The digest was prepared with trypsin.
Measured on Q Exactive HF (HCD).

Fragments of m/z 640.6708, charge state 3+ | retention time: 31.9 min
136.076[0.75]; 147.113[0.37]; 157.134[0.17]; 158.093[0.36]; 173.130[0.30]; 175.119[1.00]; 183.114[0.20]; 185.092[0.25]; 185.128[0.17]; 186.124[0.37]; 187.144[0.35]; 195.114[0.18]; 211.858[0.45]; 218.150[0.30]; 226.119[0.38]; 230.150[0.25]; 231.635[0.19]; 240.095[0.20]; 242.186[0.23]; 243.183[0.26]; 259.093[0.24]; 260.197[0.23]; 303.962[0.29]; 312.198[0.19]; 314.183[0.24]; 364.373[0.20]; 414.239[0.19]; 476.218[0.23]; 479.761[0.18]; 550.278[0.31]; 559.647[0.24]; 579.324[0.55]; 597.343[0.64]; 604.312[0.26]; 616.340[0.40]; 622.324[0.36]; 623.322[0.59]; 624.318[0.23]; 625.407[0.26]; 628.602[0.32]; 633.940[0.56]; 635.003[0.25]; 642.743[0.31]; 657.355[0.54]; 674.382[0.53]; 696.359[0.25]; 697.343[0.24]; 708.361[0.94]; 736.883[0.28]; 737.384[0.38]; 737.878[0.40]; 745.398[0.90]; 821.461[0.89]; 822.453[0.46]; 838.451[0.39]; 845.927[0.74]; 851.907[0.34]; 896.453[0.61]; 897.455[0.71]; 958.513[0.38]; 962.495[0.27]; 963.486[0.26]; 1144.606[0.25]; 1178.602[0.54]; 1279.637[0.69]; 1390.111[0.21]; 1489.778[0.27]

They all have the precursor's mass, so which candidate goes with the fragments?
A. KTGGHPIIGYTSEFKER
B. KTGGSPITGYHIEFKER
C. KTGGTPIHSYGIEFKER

Candidate B: KTGGSPITGYHIEFKER.

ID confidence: confident, 99%
Fragment matches:
ion	m/z
y1	175.119
y4	579.324
y5	708.361
y6	821.461
y7	958.513
y7^2+	479.761
y9	1178.602
y10	1279.637
y12	1489.778
y12^2+	745.398
y15^2+	845.927
y16^2+	896.453
b2	230.150
b10	962.495
b11^2+	550.278
y1-NH3	158.093
y3-H2O	414.239
y12-NH3^2+	736.883
prec-NH3^3+	635.003
int SP	185.092
imm(Y)	136.076
y12-NH3^2+ M+1	737.384